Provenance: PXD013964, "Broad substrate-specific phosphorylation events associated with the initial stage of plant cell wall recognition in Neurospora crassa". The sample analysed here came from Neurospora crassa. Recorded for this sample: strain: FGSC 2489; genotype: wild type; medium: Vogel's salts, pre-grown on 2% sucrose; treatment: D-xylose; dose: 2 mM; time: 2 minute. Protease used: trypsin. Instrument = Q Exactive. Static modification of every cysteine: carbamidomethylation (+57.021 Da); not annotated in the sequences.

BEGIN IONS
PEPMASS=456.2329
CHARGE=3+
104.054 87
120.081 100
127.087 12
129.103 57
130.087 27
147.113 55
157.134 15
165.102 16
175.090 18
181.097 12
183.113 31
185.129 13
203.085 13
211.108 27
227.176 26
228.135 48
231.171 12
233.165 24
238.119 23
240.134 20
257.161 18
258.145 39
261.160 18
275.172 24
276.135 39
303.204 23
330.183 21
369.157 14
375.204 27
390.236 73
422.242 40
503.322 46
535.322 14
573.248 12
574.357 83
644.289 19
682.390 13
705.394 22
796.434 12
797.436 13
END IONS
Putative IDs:
#1 MGPTFGAMALSGVK | 0.90
Mods: none
Chemical formula: C60H99N15O17S2
Theoretical neutral mass: 1365.6785 Da
Precursor mass error: -1.2 ppm
Share of listed intensity explained: 64%
Species: Neurospora crassa
Measured neutral mass: 1365.677 Da
Order not shown by the fragments: M1-A7, G12-V13
Identified fragments:
104.054	imm M
120.081	imm F
129.103	y1-H2O+
130.087	y1-NH3+
147.113	y1+
157.134	internal AL-CO
175.090	internal AM-CO
185.129	internal AL
203.085	internal AM
240.134	internal LSG-H2O
258.145	internal LSG
276.135	internal FGA
303.204	y3+
369.157	b4-H2O+
390.236	y4+
503.322	y5+
573.248	b6-H2O+
574.357	y6+
644.289	b7-H2O+
705.394	y7+